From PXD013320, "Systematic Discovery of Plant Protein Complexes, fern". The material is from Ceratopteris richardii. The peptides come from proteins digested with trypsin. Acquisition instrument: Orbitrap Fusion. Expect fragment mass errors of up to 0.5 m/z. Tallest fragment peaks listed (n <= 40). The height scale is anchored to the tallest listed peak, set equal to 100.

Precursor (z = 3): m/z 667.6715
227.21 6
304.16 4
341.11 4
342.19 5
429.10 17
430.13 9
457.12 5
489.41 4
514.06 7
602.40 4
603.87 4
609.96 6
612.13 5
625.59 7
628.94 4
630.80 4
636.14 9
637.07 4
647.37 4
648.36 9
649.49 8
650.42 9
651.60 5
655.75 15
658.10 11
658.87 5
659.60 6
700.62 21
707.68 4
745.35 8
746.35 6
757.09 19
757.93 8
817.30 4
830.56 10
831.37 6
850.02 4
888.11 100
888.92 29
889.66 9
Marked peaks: 227.21 -> b_2 | 304.16 -> y_2 | 342.19 -> b_3 | 489.41 -> b_4 | 514.06 -> y_8++ | 602.40 -> b_5 | 636.14 -> y_10++ | 700.62 -> y_11++ | 757.09 -> y_12++ | 830.56 -> y_13++ | 888.11 -> y_14++
Best match: LIDFLEEDLPHLFDER
Confidence: 0.99
Modifications: none; Monoisotopic mass: 1999.9891 Da; Error: +1.8 ppm; Bonds covered: 7 of 15; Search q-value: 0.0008; Protein match: SOUL heme-binding protein (KP509_37G062400, A0A8T2Q8F0); Order not shown by the fragments: E7-D8, L9-D14, E15-R16